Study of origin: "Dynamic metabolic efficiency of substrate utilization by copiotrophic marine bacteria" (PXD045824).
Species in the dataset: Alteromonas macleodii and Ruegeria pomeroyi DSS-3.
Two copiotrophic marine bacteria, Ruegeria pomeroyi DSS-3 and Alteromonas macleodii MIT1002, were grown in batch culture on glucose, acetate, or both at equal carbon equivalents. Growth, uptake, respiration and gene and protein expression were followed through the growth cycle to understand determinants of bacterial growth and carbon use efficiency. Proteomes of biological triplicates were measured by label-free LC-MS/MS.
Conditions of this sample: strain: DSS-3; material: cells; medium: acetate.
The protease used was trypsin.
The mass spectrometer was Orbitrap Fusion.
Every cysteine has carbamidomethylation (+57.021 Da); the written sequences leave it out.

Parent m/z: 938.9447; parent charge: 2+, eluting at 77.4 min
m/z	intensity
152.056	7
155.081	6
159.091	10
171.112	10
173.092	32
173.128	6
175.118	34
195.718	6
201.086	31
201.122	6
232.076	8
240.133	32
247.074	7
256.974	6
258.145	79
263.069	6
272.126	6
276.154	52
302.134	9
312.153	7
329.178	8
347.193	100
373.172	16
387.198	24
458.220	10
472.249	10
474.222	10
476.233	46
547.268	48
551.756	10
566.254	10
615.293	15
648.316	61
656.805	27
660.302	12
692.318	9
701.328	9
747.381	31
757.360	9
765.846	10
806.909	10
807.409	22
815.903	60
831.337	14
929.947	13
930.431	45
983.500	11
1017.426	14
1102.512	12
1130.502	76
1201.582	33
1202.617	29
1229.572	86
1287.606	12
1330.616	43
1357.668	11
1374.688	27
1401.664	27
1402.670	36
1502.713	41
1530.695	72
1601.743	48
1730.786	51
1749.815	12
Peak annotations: 276.154 is y2 +EK, 347.193 is y3 +A, 476.233 is y4 +E, 547.268 is y5 +A, 648.316 is y6 +T, 747.381 is y7 +V, 1374.688 is y12, 815.903 is y14^2 +QQ, 247.074 is b2 +MD, 831.337 is b7, 1017.426 is b8 +W, 1130.502 is b9 +I, 1229.572 is b10 +V, 615.293 is b10^2, 1330.616 is b11 +T, 1401.664 is b12 +A, 701.328 is b12^2, 1530.695 is b13 +E, 765.846 is b13^2, 1601.743 is b14 +A, 1730.786 is b15 +E, 258.145 is y2-18, 329.178 is y3-18, 458.220 is y4-18, 1357.668 is y12-17, 806.909 is y14-18^2, 807.409 is y14-17^2, 656.805 is b11-18^2, 692.318 is b12-18^2, 1102.512 is a9, 1201.582 is a10, 929.947 is prec-18^2, 930.431 is prec-17^2, 155.081 is int(TA-18), 173.092 is int(TA), 173.128 is int(VT-28), 201.086 is int(AE), 201.122 is int(VT), 302.134 is int(TAE), 373.172 is int(TAEA), 159.091 is W immonium, 1402.670 is b12 isotope
Best candidate: MDQQGDRWIVTAEAEK, 0.99
PTMs: none; Formula: C79H125N23O28S; Explained intensity: 81%; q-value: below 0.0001; Source protein: Histidine phosphotransferase ChpT C-terminal domain-containing protein (SPO1983, Q5LRY7); Position in protein: 129-144; Protein's organism: Ruegeria pomeroyi; Residues the ladder does not order: M1-D2, G5-R7